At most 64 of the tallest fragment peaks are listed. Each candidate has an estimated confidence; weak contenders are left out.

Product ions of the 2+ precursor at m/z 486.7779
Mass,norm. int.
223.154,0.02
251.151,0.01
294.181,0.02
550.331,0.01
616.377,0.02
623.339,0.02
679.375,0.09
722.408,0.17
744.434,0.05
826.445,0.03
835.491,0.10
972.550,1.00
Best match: HIVK(+72.02)EFK [likely]
Neutral mass: 971.541 Da
Interpreted peaks: precursor = 972.550; y5 = 722.408; y6 = 835.491; b5 = 679.375; b6 = 826.445; y4 = 623.339; y2 = 294.181; a2 = 223.154; b4 = 550.331; b2 = 251.151

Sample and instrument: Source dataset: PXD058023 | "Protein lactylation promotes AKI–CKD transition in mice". The biological source of the sample is Mus musculus. Recorded for this sample: material: kidney. The digest was prepared with trypsin. Instrument: timsTOF Pro. These are deconvoluted peaks, so an ion of higher charge, the precursor included, can appear at its 1+ m/z.